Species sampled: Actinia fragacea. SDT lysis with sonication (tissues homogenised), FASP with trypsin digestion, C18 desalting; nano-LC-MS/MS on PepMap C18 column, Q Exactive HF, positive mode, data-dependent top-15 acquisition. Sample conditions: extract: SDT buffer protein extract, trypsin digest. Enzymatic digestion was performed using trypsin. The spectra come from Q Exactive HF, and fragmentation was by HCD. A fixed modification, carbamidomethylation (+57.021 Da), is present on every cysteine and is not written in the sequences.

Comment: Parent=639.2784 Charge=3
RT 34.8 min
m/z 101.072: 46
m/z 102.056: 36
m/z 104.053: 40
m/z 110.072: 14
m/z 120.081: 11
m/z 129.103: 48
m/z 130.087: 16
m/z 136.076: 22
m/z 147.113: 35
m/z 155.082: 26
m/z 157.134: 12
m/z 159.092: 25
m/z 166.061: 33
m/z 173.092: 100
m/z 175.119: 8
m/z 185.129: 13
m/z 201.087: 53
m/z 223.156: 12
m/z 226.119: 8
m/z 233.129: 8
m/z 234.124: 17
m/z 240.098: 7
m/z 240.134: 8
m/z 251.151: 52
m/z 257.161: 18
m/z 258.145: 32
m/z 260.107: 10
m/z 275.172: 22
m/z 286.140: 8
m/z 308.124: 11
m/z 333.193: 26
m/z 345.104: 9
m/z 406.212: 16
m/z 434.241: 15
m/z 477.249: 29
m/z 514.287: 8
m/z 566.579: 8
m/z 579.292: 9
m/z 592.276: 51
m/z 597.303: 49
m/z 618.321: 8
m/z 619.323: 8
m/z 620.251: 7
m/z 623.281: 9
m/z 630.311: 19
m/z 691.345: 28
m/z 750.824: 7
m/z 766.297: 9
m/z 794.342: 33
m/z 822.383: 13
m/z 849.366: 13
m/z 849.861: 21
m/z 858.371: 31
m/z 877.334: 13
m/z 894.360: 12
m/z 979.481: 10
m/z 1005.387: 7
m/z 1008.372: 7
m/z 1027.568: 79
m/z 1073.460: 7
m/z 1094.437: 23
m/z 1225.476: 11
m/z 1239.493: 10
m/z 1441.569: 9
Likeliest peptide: AEQSERYDDMVDAMQK
Confidence: near certain
Mods: none
Chemical formula: C77H122N22O31S2
Monoisotopic mass: 1914.8088 Da
Explained intensity: 56%
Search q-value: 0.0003
Protein: 14-3-3-like protein 2 (LOC116301142, A0A6P8IGQ7)
Neutral mass: 1914.813 Da
Termini: one end was not made by the enzyme
Annotation: 147.113: y1 +K; 275.172: y2 +Q; 406.212: y3 +M; 477.249: y4 +A; 592.276: y5 +D; 691.345: y6 +V; 822.383: y7 +M; 750.824: y12++; 794.342: y13++ +S; 858.371: y14++ +Q; 201.087: b2 +AE; 1094.437: b9; 1225.476: b10 +M; 129.103: y1-H2O; 130.087: y1-NH3; 257.161: y2-H2O; 258.145: y2-NH3; 849.366: y14-H2O++; 849.861: y14-NH3++; 173.092: a2; 260.107: internal MQ; 286.140: internal VDA; 101.072: immonium Q; 102.056: immonium E; 104.053: immonium M; 136.076: immonium Y